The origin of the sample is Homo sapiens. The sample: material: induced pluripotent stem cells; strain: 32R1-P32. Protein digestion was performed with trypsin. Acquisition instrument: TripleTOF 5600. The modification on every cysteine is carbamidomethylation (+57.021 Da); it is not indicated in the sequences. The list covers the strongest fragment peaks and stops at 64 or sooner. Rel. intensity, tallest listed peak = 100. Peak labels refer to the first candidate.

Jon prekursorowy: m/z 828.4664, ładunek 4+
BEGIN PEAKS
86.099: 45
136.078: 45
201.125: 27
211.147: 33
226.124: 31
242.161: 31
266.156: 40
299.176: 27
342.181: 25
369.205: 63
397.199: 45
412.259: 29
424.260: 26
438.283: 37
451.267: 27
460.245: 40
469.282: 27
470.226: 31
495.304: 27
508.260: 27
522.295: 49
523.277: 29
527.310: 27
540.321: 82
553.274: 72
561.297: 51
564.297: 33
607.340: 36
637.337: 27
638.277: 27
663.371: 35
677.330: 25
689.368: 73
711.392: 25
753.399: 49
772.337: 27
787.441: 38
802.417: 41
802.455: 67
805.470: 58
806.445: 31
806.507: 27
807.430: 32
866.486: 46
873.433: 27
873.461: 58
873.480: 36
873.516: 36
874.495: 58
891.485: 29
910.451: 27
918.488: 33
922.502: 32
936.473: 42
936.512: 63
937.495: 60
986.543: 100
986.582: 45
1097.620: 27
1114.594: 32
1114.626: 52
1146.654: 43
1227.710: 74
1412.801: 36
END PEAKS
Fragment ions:
| m/z | ion |
|---|---|
| 460.245 | y4 |
| 561.297 | y5 +T |
| 689.368 | y6 +Q |
| 802.455 | y7 +L |
| 873.480 | y8 +A |
| 986.582 | y9 +L |
| 1114.626 | y10 +Q |
| 1227.710 | y11 +L |
| 299.176 | b3 +QGL |
| 412.259 | b4 +L |
| 469.282 | b5 +G |
| 540.321 | b6 +A |
| 805.470 | b9 +PPA |
| 936.512 | b10 +M |
| 1146.654 | b12 +PL |
| 1097.620 | y10-NH3 |
| 1412.801 | y28-H2O++ |
| 451.267 | b5-H2O |
| 522.295 | b6-H2O |
| 787.441 | b9-H2O |
| 918.488 | b10-H2O |
| 266.156 | int APP |
| 86.099 | L/I immonium |
Top candidate: QGLLGAPPAMPLLNGPALSTALLQLALQTQGQK
P(correct): 90%
PTMs: none
Formula: C148H252N40O43S
Matched intensity: 41%
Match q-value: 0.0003
Species: Homo sapiens
Residues the ladder does not order: Q1-L3, P7-A9, P11-L12, L13-L22, Q30-K33